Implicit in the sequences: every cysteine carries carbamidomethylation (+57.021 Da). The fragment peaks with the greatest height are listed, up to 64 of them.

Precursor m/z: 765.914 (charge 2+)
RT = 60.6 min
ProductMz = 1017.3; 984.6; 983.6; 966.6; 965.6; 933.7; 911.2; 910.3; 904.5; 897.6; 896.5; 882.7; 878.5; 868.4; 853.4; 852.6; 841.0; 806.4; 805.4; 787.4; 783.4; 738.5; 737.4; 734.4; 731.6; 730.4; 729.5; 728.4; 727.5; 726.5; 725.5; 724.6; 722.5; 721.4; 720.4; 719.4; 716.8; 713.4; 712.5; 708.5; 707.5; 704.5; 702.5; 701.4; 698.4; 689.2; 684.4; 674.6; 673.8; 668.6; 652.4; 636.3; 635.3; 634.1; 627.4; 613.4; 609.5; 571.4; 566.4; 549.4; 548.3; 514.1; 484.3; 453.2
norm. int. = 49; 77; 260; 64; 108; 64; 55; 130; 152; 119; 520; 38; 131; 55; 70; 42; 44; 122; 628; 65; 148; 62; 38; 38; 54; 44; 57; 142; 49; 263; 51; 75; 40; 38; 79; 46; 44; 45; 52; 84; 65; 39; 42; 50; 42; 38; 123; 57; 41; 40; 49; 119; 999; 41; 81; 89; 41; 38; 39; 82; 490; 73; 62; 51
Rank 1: AIITDLVGLSPM(+15.99)ER [high]
Mods: oxidation on M12
Molecular formula: C66H115N17O22S
Monoisotopic mass: 1529.8123 Da
Protein's organism: Trypanosoma cruzi
Order not shown by the fragments: A1-L6, P11-R14
Fragment annotation: 548.3 y4 | 549.4 y4 iso1 | 627.4 b6 | 635.3 y5 | 636.3 y5 iso1 | 708.5 b7-18 | 726.5 b7 | 727.5 b7 iso1 | 783.4 b8 | 787.4 y7-18 | 805.4 y7 | 806.4 y7 iso1 | 878.5 b9-18 | 896.5 b9 | 897.6 b9 iso1 | 904.5 y8 | 965.6 b10-18 | 966.6 b10-18 iso1 | 983.6 b10 | 984.6 b10 iso1

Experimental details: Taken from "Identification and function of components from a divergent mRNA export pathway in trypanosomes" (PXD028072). The sample analysed here came from Trypanosoma cruzi Dm28c. Proteins were cut into peptides with trypsin. Instrument for these spectra: LTQ Orbitrap XL ETD. Low-resolution MS/MS; allow 0.5 m/z on fragment masses.